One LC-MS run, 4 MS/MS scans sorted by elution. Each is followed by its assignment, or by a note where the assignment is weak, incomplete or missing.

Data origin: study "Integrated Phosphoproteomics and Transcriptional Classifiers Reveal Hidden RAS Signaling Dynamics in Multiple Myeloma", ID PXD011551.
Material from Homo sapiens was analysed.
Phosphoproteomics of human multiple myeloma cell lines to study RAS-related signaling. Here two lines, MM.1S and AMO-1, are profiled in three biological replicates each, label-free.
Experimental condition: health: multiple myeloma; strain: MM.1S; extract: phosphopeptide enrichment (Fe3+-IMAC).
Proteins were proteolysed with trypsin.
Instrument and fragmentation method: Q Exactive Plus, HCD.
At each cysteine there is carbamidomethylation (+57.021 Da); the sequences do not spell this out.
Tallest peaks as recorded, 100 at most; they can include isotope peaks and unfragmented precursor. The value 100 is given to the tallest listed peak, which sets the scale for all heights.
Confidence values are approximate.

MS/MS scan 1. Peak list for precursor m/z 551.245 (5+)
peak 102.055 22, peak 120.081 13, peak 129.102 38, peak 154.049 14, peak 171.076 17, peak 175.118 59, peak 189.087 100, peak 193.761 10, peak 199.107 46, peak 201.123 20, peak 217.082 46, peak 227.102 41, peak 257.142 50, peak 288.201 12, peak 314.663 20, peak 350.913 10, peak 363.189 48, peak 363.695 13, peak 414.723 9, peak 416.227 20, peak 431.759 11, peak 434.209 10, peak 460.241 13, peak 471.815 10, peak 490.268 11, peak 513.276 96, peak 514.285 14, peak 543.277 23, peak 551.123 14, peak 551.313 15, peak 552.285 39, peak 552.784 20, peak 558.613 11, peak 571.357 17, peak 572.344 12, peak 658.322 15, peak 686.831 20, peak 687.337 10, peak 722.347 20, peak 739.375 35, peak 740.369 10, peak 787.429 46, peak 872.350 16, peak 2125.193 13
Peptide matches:
* RREEGPPPPSPDGASS(ph)DAEPEPPSGR with an M+1 precursor	low
* RREEGPPPPSPDGAS(ph)SDAEPEPPSGR with an M+1 precursor	very low
Too few site-determining ions to place the modification firmly.
Annotation for the leading candidate: 513.276 (y5), 175.118 (y1), 257.142 (y5^2+), 363.189 (b6^2+), 199.107 (EP-28 internal), 227.102 (EP internal), 739.375 (y7), 543.277 (b10-18^2+), 102.055 (imm(E)), 314.663 (b5^2+), 686.831 (b13^2+), 722.347 (b14^2+), 416.227 (y4), 658.322 (b12^2+), 460.241 (b8^2+), 687.337 (b13^2+ M+1)

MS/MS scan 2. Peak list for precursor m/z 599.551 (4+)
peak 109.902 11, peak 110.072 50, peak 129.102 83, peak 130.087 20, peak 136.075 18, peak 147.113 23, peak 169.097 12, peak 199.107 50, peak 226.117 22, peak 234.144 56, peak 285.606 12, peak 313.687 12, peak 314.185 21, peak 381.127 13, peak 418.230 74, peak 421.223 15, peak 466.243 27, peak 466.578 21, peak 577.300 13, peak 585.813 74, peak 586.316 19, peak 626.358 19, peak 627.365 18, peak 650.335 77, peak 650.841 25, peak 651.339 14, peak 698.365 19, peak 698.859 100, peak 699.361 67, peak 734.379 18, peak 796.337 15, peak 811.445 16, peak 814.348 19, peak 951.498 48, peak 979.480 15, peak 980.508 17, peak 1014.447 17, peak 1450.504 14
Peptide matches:
* SLT(ph)HPPTIAPEGSRPQGGLPSSK with an M+1 precursor	low
* S(ph)LTHPPTIAPEGSRPQGGLPSSK with an M+1 precursor	very low
Too few site-determining ions to place the modification firmly.
Annotation for the leading candidate: 698.859 (y14^2+), 129.102 (y1-18), 650.335 (y13^2+), 418.230 (y4), 585.813 (y12^2+), 699.361 (y14^2+ M+1), 234.144 (y2), 199.107 (PT internal), 110.072 (imm(H)), 466.243 (y14^3+), 650.841 (y13^2+ M+1), 147.113 (y1), 226.117 (PQ internal), 466.578 (y14^3+ M+1), 130.087 (y1-17), 586.316 (y12^2+ M+1), 814.348 (b7), 734.379 (y15^2+), 796.337 (b7-18), 421.223 (b4-98), 651.339 (y13^2+ M+2), 577.300 (y12-17^2+), 169.097 (AP internal)

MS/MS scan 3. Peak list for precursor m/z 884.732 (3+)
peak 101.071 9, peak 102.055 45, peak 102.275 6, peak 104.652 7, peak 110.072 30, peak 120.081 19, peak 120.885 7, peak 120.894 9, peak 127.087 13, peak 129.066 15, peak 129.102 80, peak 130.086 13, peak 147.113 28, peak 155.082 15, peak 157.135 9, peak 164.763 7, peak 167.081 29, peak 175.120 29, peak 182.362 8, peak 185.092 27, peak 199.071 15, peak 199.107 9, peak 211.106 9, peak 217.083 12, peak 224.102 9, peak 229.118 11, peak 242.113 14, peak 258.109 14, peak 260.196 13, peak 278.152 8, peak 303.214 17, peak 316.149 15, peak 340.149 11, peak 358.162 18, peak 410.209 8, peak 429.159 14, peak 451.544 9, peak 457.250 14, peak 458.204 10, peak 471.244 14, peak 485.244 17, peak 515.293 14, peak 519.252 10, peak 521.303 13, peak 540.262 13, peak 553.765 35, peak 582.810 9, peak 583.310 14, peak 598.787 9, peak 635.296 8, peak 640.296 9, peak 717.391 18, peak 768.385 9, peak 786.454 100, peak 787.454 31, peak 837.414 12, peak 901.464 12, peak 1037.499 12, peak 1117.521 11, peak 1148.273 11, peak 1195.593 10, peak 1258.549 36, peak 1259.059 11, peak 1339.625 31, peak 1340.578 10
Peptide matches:
* AGEARPGPTAESASGPSEDPS(ph)VNFLK with an M+1 precursor	high
Annotation: 786.454 (y7-98), 129.102 (y1-18), 102.055 (imm(E)), 553.765 (b12-18^2+), 787.454 (y7-98 M+1), 1339.625 (b15), 147.113 (y1), 120.081 (imm(F)), 485.244 (b5), 129.066 (b2), 457.250 (a5), 429.159 (PSED internal), 242.113 (SGP internal), 258.109 (b3), 130.086 (y1-17), 521.303 (y4), 260.196 (y2), 901.464 (y8-98), 837.414 (b9), 1037.499 (b11), 519.252 (b11^2+), 224.102 (SGP-18 internal), 101.071 (a2), 410.209 (b9-18^2+)

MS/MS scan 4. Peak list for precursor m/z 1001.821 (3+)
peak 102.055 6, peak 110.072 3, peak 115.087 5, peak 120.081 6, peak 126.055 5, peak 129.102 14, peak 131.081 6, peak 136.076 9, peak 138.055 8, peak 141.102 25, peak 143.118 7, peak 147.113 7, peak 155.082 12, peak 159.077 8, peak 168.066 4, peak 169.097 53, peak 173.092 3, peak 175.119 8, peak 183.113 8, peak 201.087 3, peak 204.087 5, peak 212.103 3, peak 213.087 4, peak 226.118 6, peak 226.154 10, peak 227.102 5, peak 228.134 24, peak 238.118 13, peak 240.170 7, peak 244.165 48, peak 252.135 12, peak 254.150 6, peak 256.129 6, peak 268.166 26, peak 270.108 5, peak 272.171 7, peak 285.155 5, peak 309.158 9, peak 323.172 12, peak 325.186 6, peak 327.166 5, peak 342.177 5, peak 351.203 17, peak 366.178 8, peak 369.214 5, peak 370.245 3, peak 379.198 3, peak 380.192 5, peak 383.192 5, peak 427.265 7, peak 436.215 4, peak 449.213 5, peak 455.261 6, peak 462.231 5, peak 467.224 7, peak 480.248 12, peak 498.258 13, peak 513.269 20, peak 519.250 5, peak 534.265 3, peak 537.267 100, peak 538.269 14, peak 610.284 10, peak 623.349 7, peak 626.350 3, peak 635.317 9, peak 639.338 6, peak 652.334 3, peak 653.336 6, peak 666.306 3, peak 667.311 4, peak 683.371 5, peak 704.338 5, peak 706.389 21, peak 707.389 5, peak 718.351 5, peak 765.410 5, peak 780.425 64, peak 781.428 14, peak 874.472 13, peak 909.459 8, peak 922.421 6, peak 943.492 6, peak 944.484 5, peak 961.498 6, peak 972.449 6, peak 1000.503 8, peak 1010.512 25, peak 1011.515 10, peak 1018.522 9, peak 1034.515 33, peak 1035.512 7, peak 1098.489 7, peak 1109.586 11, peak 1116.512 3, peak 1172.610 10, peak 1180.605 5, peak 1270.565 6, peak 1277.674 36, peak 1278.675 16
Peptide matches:
* AGVLGGPAT(ph)PASGPGPASAEPAVTEPGLGPDPK with an M+1 precursor	very high
Annotation: 537.267 (PGLGPD internal), 780.425 (y8), 244.165 (y2), 1277.674 (y13), 268.166 (PAV internal), 1010.512 (y10), 228.134 (b3), 706.389 (b9-98), 513.269 (y5), 1278.675 (y13 M+1), 129.102 (y1-18), 538.269 (PGLGPD internal M+1), 781.428 (y8 M+1), 238.118 (PAS-18 internal), 498.258 (PAVTE internal), 874.472 (b11-98), 323.172 (PGPA internal), 252.135 (PGP internal), 1109.586 (y11), 1011.515 (y10 M+1), 226.154 (y2-18), 1172.610 (b15-98), 1018.522 (b13-98), 909.459 (y9), 623.349 (b8), 427.265 (a6), 147.113 (y1), 1098.489 (b13-18), 467.224 (PASGPG internal), 961.498 (b12-98), 102.055 (imm(E)), 256.129 (PAS internal), 639.338 (y13^2+), 325.186 (LGGP internal), 972.449 (b11), 1270.565 (b15), 226.118 (GPA internal), 455.261 (b6), 270.108 (GPD internal), 383.192 (LGPD internal), 707.389 (b9-98 M+1), 327.166 (PASA internal), 683.371 (y7), 1180.605 (y12), 369.214 (PAVT internal), 212.103 (GGP internal), 1116.512 (b13), 626.350 (y6)